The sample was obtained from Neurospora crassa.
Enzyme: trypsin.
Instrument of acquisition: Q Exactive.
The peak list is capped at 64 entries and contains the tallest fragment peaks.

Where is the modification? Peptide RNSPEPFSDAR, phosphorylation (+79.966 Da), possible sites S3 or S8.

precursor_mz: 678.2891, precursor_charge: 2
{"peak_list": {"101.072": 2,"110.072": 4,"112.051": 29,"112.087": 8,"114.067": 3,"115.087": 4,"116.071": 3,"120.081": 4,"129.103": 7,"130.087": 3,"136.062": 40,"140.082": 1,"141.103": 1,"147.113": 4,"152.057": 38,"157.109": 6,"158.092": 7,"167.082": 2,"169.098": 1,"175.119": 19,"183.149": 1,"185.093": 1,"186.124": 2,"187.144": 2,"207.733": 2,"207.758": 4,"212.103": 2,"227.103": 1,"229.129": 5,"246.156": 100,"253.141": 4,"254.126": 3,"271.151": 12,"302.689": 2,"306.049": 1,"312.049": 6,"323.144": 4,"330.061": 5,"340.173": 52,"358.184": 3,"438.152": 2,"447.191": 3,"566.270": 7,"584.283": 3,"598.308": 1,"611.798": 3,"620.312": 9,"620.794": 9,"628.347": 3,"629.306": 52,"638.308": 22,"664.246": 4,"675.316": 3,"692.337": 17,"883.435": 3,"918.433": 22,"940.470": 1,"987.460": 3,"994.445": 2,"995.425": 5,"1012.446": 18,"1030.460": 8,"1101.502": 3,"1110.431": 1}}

For b5 at 664.246, y6 at 692.337 and y8 at 918.433, S3 gives a match and placement on S8 gives none. Answer: S3 (RNS[Phospho]PEPFSDAR).

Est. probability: 0.99
Annotation: {"R-NH3 immonium": 112.09, "F immonium": 120.08, "y1-H2O": 157.11, "y1-NH3": 158.09, "y1": 175.12, "internal PE": 227.10, "y2-NH3": 229.13, "y2": 246.16, "b2-H2O": 253.14, "b2-NH3": 254.13, "b2": 271.15, "b3-H3PO4": 340.17, "b3": 438.15, "internal PFSD": 447.19, "b5-H3PO4": 566.27, "precursor-H3PO4^2": 629.31, "b5": 664.25, "y6-NH3": 675.32, "y6": 692.34, "y8": 918.43, "y9-H3PO4": 987.46, "b9-H3PO4": 1012.45, "y10-H3PO4": 1101.50, "b9": 1110.43}